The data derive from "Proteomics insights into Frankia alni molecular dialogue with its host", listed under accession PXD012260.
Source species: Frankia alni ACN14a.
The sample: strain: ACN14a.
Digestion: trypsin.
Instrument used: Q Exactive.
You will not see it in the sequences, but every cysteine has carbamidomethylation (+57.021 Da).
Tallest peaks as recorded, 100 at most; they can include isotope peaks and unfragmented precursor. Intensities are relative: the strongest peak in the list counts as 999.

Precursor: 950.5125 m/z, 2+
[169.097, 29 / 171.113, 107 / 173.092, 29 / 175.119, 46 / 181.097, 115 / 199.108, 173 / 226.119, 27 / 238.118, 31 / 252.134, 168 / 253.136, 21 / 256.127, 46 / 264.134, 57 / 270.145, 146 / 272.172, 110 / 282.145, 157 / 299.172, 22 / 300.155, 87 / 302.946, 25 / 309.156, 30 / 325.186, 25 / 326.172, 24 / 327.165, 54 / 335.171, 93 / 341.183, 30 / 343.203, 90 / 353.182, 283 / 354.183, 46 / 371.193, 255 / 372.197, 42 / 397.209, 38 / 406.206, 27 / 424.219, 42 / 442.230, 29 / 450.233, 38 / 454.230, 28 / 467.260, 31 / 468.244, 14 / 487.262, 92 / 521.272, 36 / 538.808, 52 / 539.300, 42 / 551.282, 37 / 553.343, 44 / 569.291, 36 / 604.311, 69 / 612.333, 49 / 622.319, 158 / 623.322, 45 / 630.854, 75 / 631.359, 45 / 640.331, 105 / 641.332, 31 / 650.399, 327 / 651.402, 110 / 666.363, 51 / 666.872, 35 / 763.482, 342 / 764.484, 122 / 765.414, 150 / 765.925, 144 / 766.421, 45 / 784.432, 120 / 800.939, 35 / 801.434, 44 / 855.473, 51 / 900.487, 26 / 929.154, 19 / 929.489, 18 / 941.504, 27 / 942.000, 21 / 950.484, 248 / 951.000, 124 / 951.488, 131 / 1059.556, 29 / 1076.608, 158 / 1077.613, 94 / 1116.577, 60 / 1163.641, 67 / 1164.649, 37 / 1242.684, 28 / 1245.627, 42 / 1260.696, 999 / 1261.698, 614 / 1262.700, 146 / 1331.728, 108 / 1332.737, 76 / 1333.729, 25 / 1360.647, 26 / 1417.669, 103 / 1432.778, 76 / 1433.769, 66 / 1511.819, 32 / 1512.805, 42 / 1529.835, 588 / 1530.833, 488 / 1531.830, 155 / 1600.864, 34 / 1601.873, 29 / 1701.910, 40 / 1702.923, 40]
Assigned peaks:
175.119 → y1
272.172 → y2
343.203 → y3
553.343 → y5
650.399 → y6
763.482 → y7
1076.608 → y10
538.808 → y10^2
1163.641 → y11
1260.696 → y12
630.854 → y12^2
1331.728 → y13
666.363 → y13^2
1432.778 → y14
1529.835 → y15
765.414 → y15^2
1600.864 → y16
800.939 → y16^2
1701.910 → y17
199.108 → b2
300.155 → b3
371.193 → b4
468.244 → b5
569.291 → b6
640.331 → b7
1242.684 → y12-H2O
1511.819 → y15-H2O
1512.805 → y15-NH3
181.097 → b2-H2O
282.145 → b3-H2O
353.182 → b4-H2O
450.233 → b5-H2O
551.282 → b6-H2O
622.319 → b7-H2O
171.113 → a2
612.333 → a7
941.504 → parent-H2O^2
169.097 → AP internal
173.092 → TA internal
238.118 → APS-H2O internal
252.134 → PTA-H2O internal
256.127 → APS internal
270.145 → PTA internal
326.172 → DLP internal
341.183 → APTA internal
454.230 → PTAPS internal
253.136 → PTA-H2O internal M+1
354.183 → b4-H2O M+1
372.197 → b4 M+1
623.322 → b7-H2O M+1
631.359 → y12^2 M+1
641.332 → b7 M+1
651.402 → y6 M+1
764.484 → y7 M+1
801.434 → y16^2 M+1
942.000 → parent-H2O^2 M+1
1077.613 → y10 M+1
1164.649 → y11 M+1
1261.698 → y12 M+1
1262.700 → y12 M+2
1332.737 → y13 M+1
1333.729 → y13 M+2
1433.769 → y14 M+1
1530.833 → y15 M+1
1531.830 → y15 M+2
1601.873 → y16 M+1
1702.923 → y17 M+1
Best match: TPTAPTAPSPTDLPPLAPR
Reliability: high, 99%
Molecular formula: C85H138N22O27
Theoretical neutral mass: 1899.0102 Da
Error: +0.1 ppm
Cleavages seen: 14 of 18
Protein: Dihydropteroate synthase (folP, Q0RCV2)
Position in protein: 15-33
Order not fixed by the main ion series: T1-P2, P10-D12, P15-L16
Likely interfering peptide: GLGTGVGDEGGFAPSLPTNR, charge 2, m/z 951.47; its peaks: y4 487.262, y7 784.432, y8 855.473, y10 1059.556, y11 1116.577, y12 1245.627, y13 1360.647, y14 1417.669